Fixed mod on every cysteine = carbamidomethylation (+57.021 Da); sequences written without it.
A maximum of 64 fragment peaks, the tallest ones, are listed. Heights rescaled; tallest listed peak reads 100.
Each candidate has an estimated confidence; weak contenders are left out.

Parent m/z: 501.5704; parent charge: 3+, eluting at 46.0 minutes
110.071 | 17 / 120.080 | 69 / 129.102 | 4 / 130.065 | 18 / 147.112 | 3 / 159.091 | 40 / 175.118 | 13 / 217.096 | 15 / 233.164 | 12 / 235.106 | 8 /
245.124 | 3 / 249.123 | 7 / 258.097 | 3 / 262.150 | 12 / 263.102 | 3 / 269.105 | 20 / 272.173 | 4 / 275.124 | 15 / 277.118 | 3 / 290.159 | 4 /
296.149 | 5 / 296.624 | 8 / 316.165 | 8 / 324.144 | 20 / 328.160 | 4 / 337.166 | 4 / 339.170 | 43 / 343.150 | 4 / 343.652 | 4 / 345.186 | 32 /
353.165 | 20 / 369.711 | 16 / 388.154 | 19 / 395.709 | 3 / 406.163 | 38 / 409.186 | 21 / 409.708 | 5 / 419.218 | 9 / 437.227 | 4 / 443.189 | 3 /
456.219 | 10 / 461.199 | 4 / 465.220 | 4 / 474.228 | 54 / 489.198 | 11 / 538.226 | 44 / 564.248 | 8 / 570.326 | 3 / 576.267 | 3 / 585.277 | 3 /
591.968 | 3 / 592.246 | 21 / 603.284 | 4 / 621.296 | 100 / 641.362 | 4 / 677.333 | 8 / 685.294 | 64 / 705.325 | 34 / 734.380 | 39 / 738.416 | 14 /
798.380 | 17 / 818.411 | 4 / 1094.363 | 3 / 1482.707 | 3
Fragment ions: imm(H) 110.071, imm(F) 120.080, imm(W) 159.091, y1 175.118, y2-NH3 245.124, internal-FE-CO 249.123, y2 262.150, b2 269.105, internal-HH 275.124, internal-FE 277.118, internal-HW-CO 296.149, b4^2+ 296.624, internal-HW 324.144, y5^2+ 343.150, y3-CH4SO 345.186, b5^2+ 353.165, b3-H2O 388.154, b3 406.163, y3 409.186, b6^2+ 409.708, internal-HWL 437.227, internal-HHW 461.199, y4-CH4SO 474.228, y4 538.226, a4 564.248, b4 592.246, y5-CH4SO 621.296, y10-H2O^2+ 677.333, y5 685.294, b5 705.325, y6-CH4SO 734.380, y6 798.380, b6 818.411
Sequence: MHHWLLFEM[Oxidation]SR
Estimated probability: 99%
PTMs: oxidation on M9
Chemical formula: C68H99N19O16S2
Theoretical neutral mass: 1501.6959 Da
Error: -4.3 ppm
Protein: HLA class II histocompatibility antigen gamma chain (CD74, P04233)
Residues: 185-195
Observed mass: 1501.689 Da
Residues the ladder does not order: M1-H2

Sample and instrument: Sampled organism(s): Homo sapiens. The data were collected using HCD fragmentation.